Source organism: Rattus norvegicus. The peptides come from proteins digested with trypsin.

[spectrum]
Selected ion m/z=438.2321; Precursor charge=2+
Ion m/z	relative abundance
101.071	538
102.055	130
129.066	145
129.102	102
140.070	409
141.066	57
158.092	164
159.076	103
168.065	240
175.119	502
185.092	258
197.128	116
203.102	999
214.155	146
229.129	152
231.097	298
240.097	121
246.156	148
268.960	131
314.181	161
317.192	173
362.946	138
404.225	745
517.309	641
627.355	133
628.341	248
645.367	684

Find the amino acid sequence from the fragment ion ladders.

A neutral mass of 874.450 Da follows from the precursor at m/z 438.2321 with charge 2+.

Series: y; read from: C-terminus; start: water plus a proton (19.018):
y1 175.119: +156.101 = R
y2 246.156: +71.037 = A
y3 317.192: +71.036 = A
y4 404.225: +87.033 = S
y5 517.309: +113.084 = L/I
y6 645.367: +128.058 = Q
MH+ minus the last y ion: 230.09 = a gap, perhaps E + T, or M + V

Reading, N- to C-terminus: <230.09>QLSAAR (unresolved stretches are given as masses). L = Leu or Ile.

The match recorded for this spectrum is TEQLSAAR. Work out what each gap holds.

Gap 230.09 -> TE (230.090)
The peptide's calculated mass is 874.451 Da.

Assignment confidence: 99%
Labelled peaks: 101.071 = Q immonium; 102.055 = E immonium; 141.066 = internal-SA-18; 158.092 = y(1)-17; 159.076 = internal-SA; 175.119 = y(1); 203.102 = a(2); 229.129 = y(2)-17; 231.097 = b(2); 246.156 = y(2); 314.181 = y(6)-18^2+; 317.192 = y(3); 404.225 = y(4); 517.309 = y(5); 627.355 = y(6)-18; 628.341 = y(6)-17; 645.367 = y(6)